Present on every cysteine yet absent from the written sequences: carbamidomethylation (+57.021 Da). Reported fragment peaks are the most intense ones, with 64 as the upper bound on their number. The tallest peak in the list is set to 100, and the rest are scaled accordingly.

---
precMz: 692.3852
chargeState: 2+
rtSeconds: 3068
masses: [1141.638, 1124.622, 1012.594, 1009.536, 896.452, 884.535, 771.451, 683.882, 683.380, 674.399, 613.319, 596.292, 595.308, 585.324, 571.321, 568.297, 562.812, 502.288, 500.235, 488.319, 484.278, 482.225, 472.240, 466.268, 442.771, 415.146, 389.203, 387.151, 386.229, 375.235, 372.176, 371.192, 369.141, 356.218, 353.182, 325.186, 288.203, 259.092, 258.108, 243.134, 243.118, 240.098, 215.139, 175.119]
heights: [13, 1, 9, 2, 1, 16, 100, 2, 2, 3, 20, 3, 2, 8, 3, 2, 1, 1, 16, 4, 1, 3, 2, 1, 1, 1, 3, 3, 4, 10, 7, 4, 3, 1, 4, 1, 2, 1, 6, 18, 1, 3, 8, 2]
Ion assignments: y1 175.12 | a2 215.14 | internal EQ-H2O 240.10 | b2 243.13 | internal EQ 258.11 | internal EE 259.09 | y2 288.20 | internal EQL-H2O 353.18 | internal EEQ-H2O 369.14 | internal EQL 371.19 | b3 372.18 | y3 375.24 | y6^2 386.23 | internal EEQ 387.15 | y7^2 442.77 | a4 472.24 | b4-H2O 482.23 | y4 488.32 | b4 500.24 | y9-NH3^2 562.81 | y9^2 571.32 | a5 585.32 | b5-H2O 595.31 | b5-NH3 596.29 | b5 613.32 | y5 674.40 | parent-H2O^2 683.38 | parent-H2O^2 M+1 683.88 | y6 771.45 | y7 884.54 | b7 896.45 | b8 1009.54 | y8 1012.59 | y9 1141.64
Likeliest peptide: LEEQLPWLSLR - 0.99
Modified residues: none
Precursor error: +0.0 ppm
Share of listed intensity explained: 95%
Cleavages seen: 9 of 10
Neutral mass: 1382.756 Da
Residues the ladder does not order: L1-E2

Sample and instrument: Sample details: run type: standard. Peptides were fragmented with HCD. The peptides are synthetic standards.